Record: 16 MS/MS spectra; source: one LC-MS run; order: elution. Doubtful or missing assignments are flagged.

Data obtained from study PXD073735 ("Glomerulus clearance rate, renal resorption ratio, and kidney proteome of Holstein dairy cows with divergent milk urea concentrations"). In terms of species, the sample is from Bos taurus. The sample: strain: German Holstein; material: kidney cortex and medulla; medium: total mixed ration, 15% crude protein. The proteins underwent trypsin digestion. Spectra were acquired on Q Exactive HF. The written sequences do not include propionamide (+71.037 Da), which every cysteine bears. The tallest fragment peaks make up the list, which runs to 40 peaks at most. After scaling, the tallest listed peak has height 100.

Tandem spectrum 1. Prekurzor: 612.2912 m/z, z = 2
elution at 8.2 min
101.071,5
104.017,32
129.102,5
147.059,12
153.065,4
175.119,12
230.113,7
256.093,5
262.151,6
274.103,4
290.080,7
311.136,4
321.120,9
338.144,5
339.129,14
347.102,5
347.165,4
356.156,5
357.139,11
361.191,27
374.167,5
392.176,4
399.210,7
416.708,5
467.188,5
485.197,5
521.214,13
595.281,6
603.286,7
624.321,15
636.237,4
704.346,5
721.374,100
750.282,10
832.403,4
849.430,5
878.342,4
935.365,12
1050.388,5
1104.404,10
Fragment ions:
| m/z | ion |
|---|---|
| 175.119 | y1+ +R |
| 262.151 | y2+ +S |
| 399.210 | y3+ +H |
| 624.321 | y5+ +PQ |
| 721.374 | y6+ +P |
| 361.191 | y6++ |
| 849.430 | y7+ +Q |
| 274.103 | b3+ +EGS |
| 704.346 | y6-NH3+ |
| 832.403 | y7-NH3+ |
| 416.708 | y7-NH3++ |
| 256.093 | b3-H2O+ |
| 357.139 | b4-H2O+ |
| 485.197 | b5-H2O+ |
| 603.286 | p-H2O++ |
| 230.113 | int(TQ) |
| 374.167 | int(GSTQ) |
| 101.071 | Q immonium |
Best hit: EGSTQPPQHSR
ID confidence: almost certain
Close rivals: -
Chemical formula: C49H78N18O19 | Matched intensity: 57% | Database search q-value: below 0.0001 | Order not fixed by the main ion series: E1-S3, P7-Q8
Likely interfering peptide: CDGQNDCGDR/2 at m/z 612.72, with b2+ 290.080, b3+ 347.102, y3+ 347.165, y4+ 521.214, y5+ 636.237, y6+ 750.282, y7+ 878.342, y8+ 935.365, y9+ 1050.388

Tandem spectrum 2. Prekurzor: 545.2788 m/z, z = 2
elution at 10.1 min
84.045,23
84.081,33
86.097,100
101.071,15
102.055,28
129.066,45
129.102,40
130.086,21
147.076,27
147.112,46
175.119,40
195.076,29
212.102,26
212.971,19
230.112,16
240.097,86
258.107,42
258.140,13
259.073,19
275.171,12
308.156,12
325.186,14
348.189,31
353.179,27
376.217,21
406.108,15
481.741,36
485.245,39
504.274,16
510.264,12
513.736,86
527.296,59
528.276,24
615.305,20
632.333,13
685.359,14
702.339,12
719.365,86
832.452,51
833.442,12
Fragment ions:
| m/z | ion |
|---|---|
| 147.112 | y1+ +K |
| 275.171 | y2+ +Q |
| 376.217 | y3+ +T |
| 504.274 | y4+ +Q |
| 632.333 | y5+ +Q |
| 719.365 | y6+ +S |
| 832.452 | y7+ +L |
| 258.107 | b2+ +EQ |
| 129.102 | y1-H2O+ |
| 130.086 | y1-NH3+ |
| 258.140 | y2-NH3+ |
| 615.305 | y5-NH3+ |
| 308.156 | y5-NH3++ |
| 702.339 | y6-NH3+ |
| 240.097 | b2-H2O+ |
| 353.179 | b3-H2O+ |
| 102.055 | a1+ |
| 230.112 | a2+ |
| 84.045 | E-H2O immonium |
| 84.081 | K-NH3 immonium |
| 86.097 | L/I immonium |
| 101.071 | Q immonium |
Best hit: EQLSQQTQK
ID confidence: almost certain
Close rivals: -
Chemical formula: C44H76N14O18 | Matched intensity: 57% | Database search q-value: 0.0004 | Order not fixed by the main ion series: E1-Q2

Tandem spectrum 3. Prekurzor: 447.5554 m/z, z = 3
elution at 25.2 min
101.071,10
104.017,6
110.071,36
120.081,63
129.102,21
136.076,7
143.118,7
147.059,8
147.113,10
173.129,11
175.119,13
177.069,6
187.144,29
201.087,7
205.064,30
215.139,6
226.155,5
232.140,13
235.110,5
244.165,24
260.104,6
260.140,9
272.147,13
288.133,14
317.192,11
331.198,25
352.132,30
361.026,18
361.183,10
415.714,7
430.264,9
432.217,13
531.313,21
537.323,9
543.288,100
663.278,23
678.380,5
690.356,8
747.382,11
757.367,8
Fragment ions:
| m/z | ion |
|---|---|
| 147.113 | y1+ +K |
| 244.165 | y2+ +P |
| 331.198 | y3+ +S |
| 430.264 | y4+ +V |
| 531.313 | y5+ +T |
| 678.380 | y6+ +F |
| 663.278 | b6+ |
| 129.102 | y1-H2O+ |
| 226.155 | y2-H2O+ |
| 120.081 | F immonium |
Best hit: KSTGCDFTVSPK
ID confidence: almost certain
Close rivals: -
Chemical formula: C57H93N15O20S | Matched intensity: 31% | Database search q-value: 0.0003 | Order not fixed by the main ion series: K1-D6

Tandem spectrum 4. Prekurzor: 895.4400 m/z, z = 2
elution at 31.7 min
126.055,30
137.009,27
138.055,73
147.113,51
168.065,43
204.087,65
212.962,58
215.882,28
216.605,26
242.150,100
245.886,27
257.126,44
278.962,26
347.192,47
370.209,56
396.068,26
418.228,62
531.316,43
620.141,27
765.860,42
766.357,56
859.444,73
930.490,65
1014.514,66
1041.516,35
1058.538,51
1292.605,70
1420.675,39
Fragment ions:
| m/z | ion |
|---|---|
| 147.113 | y1+ +K |
| 347.192 | y3+ +AE |
| 418.228 | y4+ +A |
| 531.316 | y5+ +L |
| 859.444 | y8+ +AQE |
| 930.490 | y9+ +A |
| 1058.538 | y10+ +Q |
| 1292.605 | y12+ +SM[Oxidation] |
| 1420.675 | y13+ +Q |
| 242.150 | b2+ +LQ |
| 370.209 | b3+ +Q |
| 1041.516 | y10-NH3+ |
| 765.860 | y14-H2O++ |
| 766.357 | y14-NH3++ |
| 257.126 | int(QQ) |
Best hit: LQQQSM[Oxidation]QAAQELAAEK
ID confidence: almost certain
Close rivals: -
Chemical formula: C73H124N22O28S | Matched intensity: 61% | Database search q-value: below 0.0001 | Order not fixed by the main ion series: L1-Q2, S5-M6, A9-E11, A14-E15

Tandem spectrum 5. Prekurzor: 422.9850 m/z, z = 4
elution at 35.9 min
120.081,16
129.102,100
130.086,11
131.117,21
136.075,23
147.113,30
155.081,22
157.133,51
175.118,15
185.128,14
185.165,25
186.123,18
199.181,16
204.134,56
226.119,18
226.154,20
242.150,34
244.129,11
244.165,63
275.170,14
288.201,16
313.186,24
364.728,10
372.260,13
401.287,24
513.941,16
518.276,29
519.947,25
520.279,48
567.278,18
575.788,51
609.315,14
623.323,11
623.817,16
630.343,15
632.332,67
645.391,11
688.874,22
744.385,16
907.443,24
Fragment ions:
| m/z | ion |
|---|---|
| 147.113 | y1+ +K |
| 244.165 | y2+ +P |
| 372.260 | y3+ +K |
| 630.343 | y5+ +EE |
| 744.385 | y6+ +N |
| 907.443 | y7+ +Y |
| 518.276 | y8++ +K |
| 575.788 | y9++ +D |
| 632.332 | y10++ +L |
| 688.874 | y11++ +L |
| 242.150 | b2+ +IQ |
| 313.186 | b3+ +A |
| 129.102 | y1-H2O+ |
| 130.086 | y1-NH3+ |
| 226.154 | y2-H2O+ |
| 567.278 | y9-NH3++ |
| 623.323 | y10-H2O++ |
| 623.817 | y10-NH3++ |
| 157.133 | int(AL-CO) |
| 185.128 | int(AL) |
| 244.129 | int(DK) |
| 136.075 | Y immonium |
Best hit: IQALLDKYNEEKPK
ID confidence: almost certain
Close rivals: -
Chemical formula: C76H125N19O24 | Matched intensity: 63% | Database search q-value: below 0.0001 | Order not fixed by the main ion series: I1-Q2

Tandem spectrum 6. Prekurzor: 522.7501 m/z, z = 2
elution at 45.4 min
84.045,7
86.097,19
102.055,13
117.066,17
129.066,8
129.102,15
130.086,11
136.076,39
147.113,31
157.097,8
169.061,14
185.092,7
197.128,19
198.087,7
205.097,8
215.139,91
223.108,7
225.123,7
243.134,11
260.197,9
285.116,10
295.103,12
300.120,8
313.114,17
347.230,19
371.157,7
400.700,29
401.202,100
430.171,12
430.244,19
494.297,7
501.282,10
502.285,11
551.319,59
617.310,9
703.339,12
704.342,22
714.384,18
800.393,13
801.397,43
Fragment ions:
| m/z | ion |
|---|---|
| 147.113 | y1+ +K |
| 260.197 | y2+ +L |
| 347.230 | y3+ +S |
| 494.297 | y4+ +F |
| 551.319 | y5+ +G |
| 714.384 | y6+ +Y |
| 129.102 | y1-H2O+ |
| 130.086 | y1-NH3+ |
| 169.061 | b2-H2O+ |
| 313.114 | b4-H2O+ |
| 102.055 | a1+ |
| 84.045 | E-H2O immonium |
| 86.097 | L/I immonium |
| 136.076 | Y immonium |
Best hit: EGGSYGFSLK
ID confidence: highly likely
Close rivals: -
Chemical formula: C47H69N11O16 | Matched intensity: 35% | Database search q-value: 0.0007 | Order not fixed by the main ion series: E1-S4
Likely interfering peptide: EIPSDAPWK/2 at m/z 521.76, with b2+ 243.134, y3+ 430.244, y4+ 501.282, y6+ 703.339, y7+ 800.393

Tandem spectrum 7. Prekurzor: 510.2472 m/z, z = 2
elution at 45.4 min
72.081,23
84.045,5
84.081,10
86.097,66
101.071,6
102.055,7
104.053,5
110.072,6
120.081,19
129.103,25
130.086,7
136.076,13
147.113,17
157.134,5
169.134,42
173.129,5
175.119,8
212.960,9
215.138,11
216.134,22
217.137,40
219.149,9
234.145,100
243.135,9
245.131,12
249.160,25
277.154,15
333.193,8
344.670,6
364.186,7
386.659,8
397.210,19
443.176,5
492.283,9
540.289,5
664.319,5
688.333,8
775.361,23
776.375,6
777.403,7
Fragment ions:
| m/z | ion |
|---|---|
| 147.113 | y1+ +K |
| 333.193 | y2+ +W |
| 688.333 | y5+ +PEE |
| 344.670 | y5++ |
| 775.361 | y6+ +S |
| 245.131 | b2+ +LM |
| 129.103 | y1-H2O+ |
| 130.086 | y1-NH3+ |
| 217.137 | a2+ |
| 443.176 | int(SPEE) |
| 84.045 | E-H2O immonium |
| 84.081 | K-NH3 immonium |
| 86.097 | L/I immonium |
| 102.055 | E immonium |
| 104.053 | M immonium |
Best hit: LMSPEEWK
ID confidence: almost certain
Close rivals: -
Chemical formula: C46H70N10O14S | Matched intensity: 38% | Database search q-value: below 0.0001 | Order not fixed by the main ion series: L1-M2, P4-E6

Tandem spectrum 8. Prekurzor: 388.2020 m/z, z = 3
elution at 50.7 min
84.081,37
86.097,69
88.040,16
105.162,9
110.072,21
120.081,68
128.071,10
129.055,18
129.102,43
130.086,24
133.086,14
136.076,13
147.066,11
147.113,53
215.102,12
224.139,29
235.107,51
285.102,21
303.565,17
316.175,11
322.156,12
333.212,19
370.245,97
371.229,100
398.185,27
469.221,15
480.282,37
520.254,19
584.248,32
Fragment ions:
| m/z | ion |
|---|---|
| 147.113 | y1+ +K |
| 333.212 | y3+ +SV |
| 480.282 | y4+ +F |
| 285.102 | b2+ +HM[Oxidation] |
| 398.185 | b3+ +L |
| 469.221 | b4+ +A |
| 584.248 | b5+ +D |
| 129.102 | y1-H2O+ |
| 130.086 | y1-NH3+ |
| 215.102 | int(DV) |
| 235.107 | int(FS) |
| 84.081 | K-NH3 immonium |
| 86.097 | L/I immonium |
| 88.040 | D immonium |
| 110.072 | H immonium |
| 120.081 | F immonium |
Best hit: HM[Oxidation]LADVFSVK
ID confidence: almost certain
Close rivals: -
Chemical formula: C52H83N13O15S | Matched intensity: 60% | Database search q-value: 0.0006 | Order not fixed by the main ion series: H1-M2, S8-V9

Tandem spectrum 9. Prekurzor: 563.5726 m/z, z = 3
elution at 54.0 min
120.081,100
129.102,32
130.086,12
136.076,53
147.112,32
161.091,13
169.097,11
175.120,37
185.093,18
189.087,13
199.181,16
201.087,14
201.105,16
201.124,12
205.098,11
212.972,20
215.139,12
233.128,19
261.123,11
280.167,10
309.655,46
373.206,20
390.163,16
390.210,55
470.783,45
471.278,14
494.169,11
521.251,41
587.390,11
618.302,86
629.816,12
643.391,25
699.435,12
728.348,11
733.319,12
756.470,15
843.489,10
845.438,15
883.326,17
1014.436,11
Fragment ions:
| m/z | ion |
|---|---|
| 175.120 | y1+ +R |
| 390.210 | y4+ +GSA |
| 521.251 | y5+ +M |
| 618.302 | y6+ +P |
| 309.655 | y6++ |
| 189.087 | b2+ +TS |
| 161.091 | a2+ |
| 185.093 | int(SP) |
| 205.098 | int(GF) |
| 233.128 | int(PY-CO) |
| 261.123 | int(PY) |
| 390.163 | int(PYE) |
| 494.169 | int(CGFD) |
| 120.081 | F immonium |
| 136.076 | Y immonium |
Best hit: TSPYECGFDPMGSAR
ID confidence: highly likely
Close rivals: -
Chemical formula: C71H105N19O25S2 | Matched intensity: 56% | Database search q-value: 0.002 | Order not fixed by the main ion series: T1-S2, P3-D9, G12-A14

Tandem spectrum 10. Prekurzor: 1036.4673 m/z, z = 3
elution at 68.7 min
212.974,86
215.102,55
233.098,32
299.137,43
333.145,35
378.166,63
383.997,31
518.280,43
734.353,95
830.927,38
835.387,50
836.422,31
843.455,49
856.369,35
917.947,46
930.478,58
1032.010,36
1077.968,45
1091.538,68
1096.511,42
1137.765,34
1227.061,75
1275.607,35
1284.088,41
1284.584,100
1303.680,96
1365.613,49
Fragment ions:
| m/z | ion |
|---|---|
| 518.280 | y4+ |
| 843.455 | y7+ +PDI |
| 930.478 | y8+ +S |
| 1303.680 | y11+ +PYL |
| 830.927 | y15++ |
| 917.947 | y16++ +C |
| 1032.010 | y18++ +EV |
| 1096.511 | y19++ +E |
| 1227.061 | y21++ +NM[Oxidation] |
| 1284.088 | y22++ +N |
| 1365.613 | y23++ +Y |
| 215.102 | b2+ +DV |
| 378.166 | b3+ +Y |
| 1284.584 | y22++ isotope |
Best hit: DVYYNNM[Oxidation]EEVCGGDKPYLSPDILEEK
ID confidence: highly likely
Close rivals: -
Chemical formula: C135H203N31O49S2 | Matched intensity: 56% | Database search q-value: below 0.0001 | Order not fixed by the main ion series: D1-V2, N6-M7, E9-V10, G12-K15, P16-L18, P20-I22, L23-K26

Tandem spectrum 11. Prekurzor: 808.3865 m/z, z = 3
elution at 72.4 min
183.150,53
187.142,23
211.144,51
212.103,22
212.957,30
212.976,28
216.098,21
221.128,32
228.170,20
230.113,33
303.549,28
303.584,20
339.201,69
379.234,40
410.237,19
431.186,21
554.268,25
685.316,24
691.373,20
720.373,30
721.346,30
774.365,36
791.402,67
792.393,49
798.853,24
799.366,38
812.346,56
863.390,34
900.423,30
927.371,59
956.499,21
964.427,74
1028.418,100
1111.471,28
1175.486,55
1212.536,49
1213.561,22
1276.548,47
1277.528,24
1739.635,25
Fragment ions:
| m/z | ion |
|---|---|
| 554.268 | y4+ |
| 812.346 | y6+ +EE |
| 927.371 | y7+ +D |
| 1028.418 | y8+ +T |
| 1175.486 | y9+ +F |
| 431.186 | b5+ |
| 964.427 | y8-CH4SO+ |
| 1212.536 | y10-CH4SO+ |
| 798.853 | y13-H2O++ |
| 721.346 | b8-NH3+ |
| 791.402 | b9-H2O+ |
| 183.150 | int(PL-CO) |
| 211.144 | int(PL) |
| 212.103 | int(QT-H2O) |
| 230.113 | int(QT) |
| 339.201 | int(PLQ) |
| 379.234 | int(PPLA) |
| 410.237 | int(APLQ) |
Best hit: ATSNGPPLAPLQTFTDEEM[Oxidation]M[Oxidation]IK
ID confidence: highly likely
Close rivals: -
Chemical formula: C104H167N25O37S2 | Matched intensity: 57% | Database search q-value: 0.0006 | Order not fixed by the main ion series: A1-G5, P6-T13, M19-K22

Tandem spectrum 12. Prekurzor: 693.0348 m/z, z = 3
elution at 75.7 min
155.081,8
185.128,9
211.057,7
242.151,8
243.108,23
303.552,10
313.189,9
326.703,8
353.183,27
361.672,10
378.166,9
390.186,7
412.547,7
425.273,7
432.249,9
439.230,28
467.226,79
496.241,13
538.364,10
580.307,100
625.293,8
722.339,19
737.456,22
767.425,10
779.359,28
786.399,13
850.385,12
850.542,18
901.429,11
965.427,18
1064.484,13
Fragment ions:
| m/z | ion |
|---|---|
| 496.241 | y4+ |
| 625.293 | y5+ +E |
| 722.339 | y6+ +P |
| 361.672 | y6++ |
| 779.359 | y7+ +G |
| 390.186 | y7++ |
| 850.385 | y8+ +A |
| 965.427 | y9+ +D |
| 1064.484 | y10+ +V |
| 185.128 | b2+ +IA |
| 313.189 | b3+ +Q |
| 737.456 | b7+ |
| 850.542 | b8+ +L |
| 378.166 | y3-NH3+ |
| 786.399 | y8-CH4SO+ |
| 901.429 | y9-CH4SO+ |
| 425.273 | int(PTLL) |
| 538.364 | int(PTLLL) |
Best hit: IAQPTLLLYVDAGPETM[Oxidation]TK
ID confidence: almost certain
Close rivals: -
Chemical formula: C93H153N21O30S | Matched intensity: 42% | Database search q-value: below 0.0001 | Order not fixed by the main ion series: I1-A2, P4-L7, T16-K19

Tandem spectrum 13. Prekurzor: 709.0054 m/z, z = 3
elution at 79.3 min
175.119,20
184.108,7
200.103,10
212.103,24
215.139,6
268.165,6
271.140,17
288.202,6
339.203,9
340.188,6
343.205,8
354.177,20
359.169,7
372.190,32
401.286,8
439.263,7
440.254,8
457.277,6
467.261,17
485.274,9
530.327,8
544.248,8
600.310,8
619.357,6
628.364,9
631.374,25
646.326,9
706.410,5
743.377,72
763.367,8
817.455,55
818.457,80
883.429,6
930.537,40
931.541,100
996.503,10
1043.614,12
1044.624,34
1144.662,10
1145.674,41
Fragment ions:
| m/z | ion |
|---|---|
| 175.119 | y1+ +R |
| 343.205 | y3+ +PA |
| 600.310 | y5+ +QE |
| 763.367 | y6+ +Y |
| 200.103 | b3+ +AGA |
| 271.140 | b4+ +A |
| 372.190 | b5+ +T |
| 743.377 | b9+ |
| 354.177 | b5-H2O+ |
Best hit: AGAATSLGNLLDMM[Oxidation]YQEPAR
ID confidence: about even
Close rivals: AGAATSLGNLLDM[Oxidation]MYQEPAR [about even]
Likely interfering peptide: AAQTLLWTELIR/2 at m/z 707.90, with y2+ 288.202, y3+ 401.286, b5+ 485.274, y4+ 530.327, y5+ 631.374, y6+ 817.455, y7+ 930.537

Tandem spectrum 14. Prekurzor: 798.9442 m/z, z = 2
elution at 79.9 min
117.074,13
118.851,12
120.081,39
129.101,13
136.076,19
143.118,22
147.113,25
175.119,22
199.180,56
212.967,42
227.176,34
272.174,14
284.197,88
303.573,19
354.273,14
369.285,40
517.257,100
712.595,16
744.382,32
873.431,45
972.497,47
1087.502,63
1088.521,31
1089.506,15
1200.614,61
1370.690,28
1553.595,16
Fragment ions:
| m/z | ion |
|---|---|
| 175.119 | y1+ +R |
| 517.257 | y4+ +PCA |
| 744.382 | y6+ +NI |
| 873.431 | y7+ +E |
| 972.497 | y8+ +V |
| 1087.502 | y9+ +D |
| 1200.614 | y10+ +L |
| 1370.690 | y12+ +GI |
| 227.176 | b2+ +LL |
| 284.197 | b3+ +G |
| 199.180 | a2+ |
Best hit: LLGILDVENIPCAR
ID confidence: almost certain
Close rivals: -
Chemical formula: C70H121N19O21S | Matched intensity: 62% | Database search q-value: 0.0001 | Order not fixed by the main ion series: N9-I10, P11-A13

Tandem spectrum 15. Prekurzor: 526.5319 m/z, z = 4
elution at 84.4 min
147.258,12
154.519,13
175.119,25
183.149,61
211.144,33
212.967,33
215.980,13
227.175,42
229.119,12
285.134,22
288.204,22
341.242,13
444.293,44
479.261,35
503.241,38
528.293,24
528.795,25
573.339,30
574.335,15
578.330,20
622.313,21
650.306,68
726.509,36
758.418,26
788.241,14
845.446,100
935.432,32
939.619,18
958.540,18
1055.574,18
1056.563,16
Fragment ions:
| m/z | ion |
|---|---|
| 175.119 | y1+ +R |
| 288.204 | y2+ +L |
| 444.293 | y4+ +GV |
| 573.339 | y5+ +E |
| 758.418 | y7+ +GQ |
| 845.446 | y8+ +S |
| 958.540 | y9+ +L |
| 1055.574 | y10+ +P |
| 528.293 | y10++ |
| 285.134 | b2+ +HF |
| 503.241 | b4+ +FA |
| 650.306 | b5+ +F |
| 935.432 | b8+ +IDG |
| 622.313 | a5+ |
| 183.149 | int(LP-CO) |
| 211.144 | int(LP) |
| 229.119 | int(ID) |
| 528.795 | y10++ isotope |
Best hit: HFFAFIDGLPLSGQEGVLR
ID confidence: almost certain
Close rivals: -
Chemical formula: C99H147N25O26 | Matched intensity: 69% | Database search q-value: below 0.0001 | Order not fixed by the main ion series: H1-F2, F3-A4, I6-G8, G13-Q14, G16-V17

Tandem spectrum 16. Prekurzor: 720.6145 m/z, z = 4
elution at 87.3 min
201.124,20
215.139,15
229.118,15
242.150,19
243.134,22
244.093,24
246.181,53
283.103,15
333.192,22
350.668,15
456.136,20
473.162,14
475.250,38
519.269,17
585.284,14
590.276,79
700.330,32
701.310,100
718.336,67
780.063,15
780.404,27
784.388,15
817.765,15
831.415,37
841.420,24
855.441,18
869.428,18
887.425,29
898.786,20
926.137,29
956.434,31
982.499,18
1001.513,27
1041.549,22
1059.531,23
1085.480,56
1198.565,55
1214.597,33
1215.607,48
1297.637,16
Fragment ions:
| m/z | ion |
|---|---|
| 333.192 | y2+ +WK |
| 519.269 | y3+ +W |
| 784.388 | y5+ +HQ |
| 841.420 | y6+ +G |
| 956.434 | y7+ +D |
| 1085.480 | y8+ +E |
| 1198.565 | y9+ +L |
| 1297.637 | y10+ +V |
| 780.063 | y19+++ |
| 817.765 | y20+++ +L |
| 898.786 | y22+++ +NE |
| 283.103 | b3-NH3+ |
| 780.404 | y19+++ isotope |
Best hit: NANELSVLRDEVLEVLEDGHQWWK
ID confidence: highly likely
Close rivals: -
Chemical formula: C128H195N35O41 | Matched intensity: 28% | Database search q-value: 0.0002 | Order not fixed by the main ion series: N1-A2, N3-E4, S6-E14, H20-Q21, W23-K24